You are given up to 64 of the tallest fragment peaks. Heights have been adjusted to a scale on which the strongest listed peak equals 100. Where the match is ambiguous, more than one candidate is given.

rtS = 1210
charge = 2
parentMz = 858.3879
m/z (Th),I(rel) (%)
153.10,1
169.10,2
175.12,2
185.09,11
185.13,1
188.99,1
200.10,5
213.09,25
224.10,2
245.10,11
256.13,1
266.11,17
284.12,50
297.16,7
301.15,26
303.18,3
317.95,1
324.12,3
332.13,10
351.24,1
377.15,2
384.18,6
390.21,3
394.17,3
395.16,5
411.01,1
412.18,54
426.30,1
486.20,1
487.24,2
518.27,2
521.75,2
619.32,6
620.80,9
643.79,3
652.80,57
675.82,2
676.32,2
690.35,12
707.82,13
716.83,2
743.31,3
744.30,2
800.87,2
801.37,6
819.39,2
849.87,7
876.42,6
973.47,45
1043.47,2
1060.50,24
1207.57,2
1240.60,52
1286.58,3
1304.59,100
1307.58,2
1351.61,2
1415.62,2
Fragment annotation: 175.12 [y1], 303.18 [y3], 390.21 [y4], 518.27 [y5], 619.32 [y6], 690.35 [y7], 819.39 [y8], 876.42 [y9], 973.47 [y10], 487.24 [y10^2+], 1060.50 [y11], 1304.59 [y13], 652.80 [y13^2+], 716.83 [y14^2+], 800.87 [y16^2+], 213.09 [b2], 284.12 [b3], 412.18 [b4], 743.31 [b7], 1043.47 [y11-NH3], 521.75 [y11-H2O^2+], 1240.60 [y13-CH4SO], 1286.58 [y13-H2O], 620.80 [y13-CH4SO^2+], 643.79 [y13-H2O^2+], 1415.62 [y14-NH3], 707.82 [y14-H2O^2+], 266.11 [b3-H2O], 394.17 [b4-H2O], 395.16 [b4-NH3], 185.09 [a2], 256.13 [a3], 849.87 [precursor-NH3^2+], 169.10 [internal PA], 200.10 [internal AQ], 245.10 [internal PM(+15.99)], 297.16 [internal PAQ], 301.15 [internal ATQ], 332.13 [internal PM(+15.99)S], 486.20 [internal PM(+15.99)SPG]
Matches:
* DPAQPM(+15.99)SPGEATQSGAR | 99%
Formula: C68H110N22O28S
Share of listed intensity explained: 93%
Bond coverage: 14 of 16
Organism: Homo sapiens
Residues the ladder does not order: P5-M6, G15-A16

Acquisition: The sample is from Homo sapiens. Digest: trypsin. Fragmented by HCD.